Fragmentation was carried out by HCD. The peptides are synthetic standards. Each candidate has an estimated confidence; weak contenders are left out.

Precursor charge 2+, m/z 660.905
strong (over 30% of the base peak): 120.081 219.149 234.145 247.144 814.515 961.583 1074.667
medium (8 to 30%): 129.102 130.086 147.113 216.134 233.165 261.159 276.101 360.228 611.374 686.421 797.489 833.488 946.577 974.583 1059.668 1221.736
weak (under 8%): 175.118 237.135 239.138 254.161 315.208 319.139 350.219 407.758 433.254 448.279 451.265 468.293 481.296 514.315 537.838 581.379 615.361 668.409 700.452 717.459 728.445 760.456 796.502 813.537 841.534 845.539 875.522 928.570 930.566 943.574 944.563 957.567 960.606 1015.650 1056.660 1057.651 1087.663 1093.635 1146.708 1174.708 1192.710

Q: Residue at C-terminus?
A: K, that is, lysine.

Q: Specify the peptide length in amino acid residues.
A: 11 amino acid residues.

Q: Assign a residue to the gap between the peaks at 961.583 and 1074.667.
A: The residue mass of leucine or isoleucine (L/I) is 113.084, which matches the gap of 113.084.

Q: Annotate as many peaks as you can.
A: 120.081 (imm F), 129.102 (y1-H2O), 130.086 (y1-NH3), 147.113 (y1), 216.134 (y2-H2O), 219.149 (a2), 233.165 (int FL-CO), 234.145 (y2), 247.144 (b2), 254.161 (int PR), 261.159 (int FL), 360.228 (b3), 407.758 (y7++), 448.279 (y4), 468.293 (int PRIT), 481.296 (y8++), 514.315 (int LFPR), 537.838 (y9++), 581.379 (int PRITI), 611.374 (y10++), 668.409 (int PRITIS), 717.459 (y6), 760.456 (b6), 796.502 (y7-H2O), 797.489 (y7-NH3), 814.515 (y7), 943.574 (y8-H2O), 944.563 (y8-NH3), 961.583 (y8), 974.583 (b8), 1056.660 (y9-H2O), 1057.651 (y9-NH3), 1059.668 (a9), 1074.667 (y9), 1087.663 (b9), 1146.708 (a10), 1174.708 (b10), 1221.736 (y10)

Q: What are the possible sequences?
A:
1. VFLFPRITISK, probability 99%